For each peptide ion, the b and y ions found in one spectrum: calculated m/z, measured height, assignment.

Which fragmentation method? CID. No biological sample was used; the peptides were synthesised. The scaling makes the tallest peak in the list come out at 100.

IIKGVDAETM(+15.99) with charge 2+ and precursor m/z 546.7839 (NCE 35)
(166.0532 21) <y1+>
(227.1754 21) <b2+>
(267.1009 70) <y2+>
(355.2704 7) <b3+>
(396.1435 18) <y3+>
(412.2918 4) <b4+>
(464.2609 7) <b9++>
(467.1806 27) <y4+>
(490.2419 7) <y9++>
(511.3603 75) <b5+>
(582.2076 53) <y5+>
(626.3872 34) <b6+>
(681.2760 3) <y6+>
(697.4243 40) <b7+>
(738.2974 40) <y7+>
(826.4669 81) <b8+>
(866.3924 100) <y8+>
(927.5146 53) <b9+>
(979.4765 4) <y9+>

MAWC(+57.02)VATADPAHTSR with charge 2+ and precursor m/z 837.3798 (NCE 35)
(363.1987 6) <y3+>
(389.1642 3) <b3+>
(500.2576 6) <y4+>
(513.7518 1) <y10++>
(549.1948 6) <b4+>
(571.2947 2) <y5+>
(643.3013 6) <y12++>
(648.2632 8) <b5+>
(668.3475 100) <y6+>
(719.3004 12) <b6+>
(736.3410 22) <y13++>
(771.8596 4) <y14++>
(783.3744 38) <y7+>
(820.3480 10) <b7+>
(854.4115 19) <y8+>
(891.3851 8) <b8+>
(955.4592 34) <y9+>
(1006.4121 15) <b9+>
(1026.4963 52) <y10+>
(1125.5647 17) <y11+>
(1174.5020 2) <b11+>
(1285.5953 6) <y12+>
(1311.5609 6) <b12+>
(1412.6085 3) <b13+>
(1499.6406 2) <b14+>

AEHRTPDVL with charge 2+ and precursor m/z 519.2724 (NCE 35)
(201.0870 2) <b2+>
(231.1703 4) <y2+>
(338.1459 3) <b3+>
(404.1908 55) <b7++>
(419.2325 62) <y7++>
(443.2500 7) <y4+>
(453.7250 100) <b8++>
(483.7538 3) <y8++>
(494.2470 6) <b4+>
(544.2977 3) <y5+>
(595.2947 9) <b5+>
(700.3988 8) <y6+>
(807.3744 8) <b7+>
(837.4577 6) <y7+>
(906.4428 4) <b8+>

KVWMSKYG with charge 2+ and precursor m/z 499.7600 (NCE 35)
(228.1707 13) <b2+>
(239.1026 30) <y2+>
(367.1976 6) <y3+>
(386.1783 18) <y6++>
(414.2500 7) <b3+>
(435.7126 4) <y7++>
(454.2296 20) <y4+>
(462.2440 39) <b7++>
(545.2905 11) <b4+>
(585.2701 22) <y5+>
(632.3225 11) <b5+>
(760.4174 51) <b6+>
(771.3494 100) <y6+>
(870.4178 46) <y7+>

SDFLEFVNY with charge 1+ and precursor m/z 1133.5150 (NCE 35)
(350.1347 1) <b3+>
(463.2187 3) <b4+>
(542.2609 8) <y4+>
(592.2613 10) <b5+>
(671.3035 6) <y5+>
(739.3297 40) <b6+>
(784.3876 3) <y6+>
(838.3981 100) <b7+>
(931.4560 2) <y7+>
(952.4411 33) <b8+>

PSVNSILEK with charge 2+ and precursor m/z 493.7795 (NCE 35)
(147.1128 3) <y1+>
(185.0921 21) <b2+>
(251.6654 3) <y4++>
(276.1554 11) <y2+>
(284.1605 7) <b3+>
(389.2395 39) <y3+>
(398.2034 11) <b4+>
(401.7371 2) <y7++>
(445.2531 3) <y8++>
(485.2354 69) <b5+>
(502.3235 6) <y4+>
(589.3555 25) <y5+>
(598.3195 13) <b6+>
(703.3985 80) <y6+>
(711.4036 6) <b7+>
(802.4669 100) <y7+>
(840.4462 11) <b8+>
(889.4989 85) <y8+>

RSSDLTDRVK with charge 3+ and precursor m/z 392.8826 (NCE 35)
(147.1128 5) <y1+>
(201.6448 16) <y3++>
(244.1404 2) <b2+>
(309.6821 21) <y5++>
(331.1725 12) <b3+>
(366.2242 100) <y6++>
(402.2823 5) <y3+>
(446.1994 98) <b4+>
(466.2332 26) <b8++>
(510.7697 3) <y9++>
(515.7675 22) <b9++>
(517.3093 26) <y4+>
(559.2834 26) <b5+>
(618.3569 22) <y5+>
(775.3581 5) <b7+>

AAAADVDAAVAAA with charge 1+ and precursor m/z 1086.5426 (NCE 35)
(499.2511 3) <b6+>
(614.2780 4) <b7+>
(685.3151 7) <b8+>
(756.3522 27) <b9+>
(855.4207 69) <b10+>
(926.4578 79) <b11+>
(997.4949 100) <b12+>

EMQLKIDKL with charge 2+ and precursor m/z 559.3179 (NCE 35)
(260.1969 13) <y2+>
(261.0904 4) <b2+>
(372.2097 6) <b6++>
(375.2238 9) <y3+>
(389.1489 6) <b3+>
(429.2764 11) <y7++>
(488.3079 13) <y4+>
(493.7706 100) <b8++>
(494.7966 30) <y8++>
(502.2330 6) <b4+>
(616.4028 17) <y5+>
(729.4869 17) <y6+>
(743.4120 4) <b6+>
(857.5455 11) <y7+>
(858.4390 17) <b7+>
(986.5339 2) <b8+>

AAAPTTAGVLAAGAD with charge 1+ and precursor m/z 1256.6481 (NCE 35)
(412.2191 2) <b5+>
(513.2667 2) <b6+>
(584.3038 4) <b7+>
(616.3301 1) <y7+>
(641.3253 5) <b8+>
(673.3515 7) <y8+>
(740.3937 21) <b9+>
(744.3887 4) <y9+>
(845.4363 4) <y10+>
(853.4778 57) <b10+>
(924.5149 78) <b11+>
(995.5520 95) <b12+>
(1043.5367 47) <y12+>
(1052.5735 59) <b13+>
(1114.5739 23) <y13+>
(1123.6106 100) <b14+>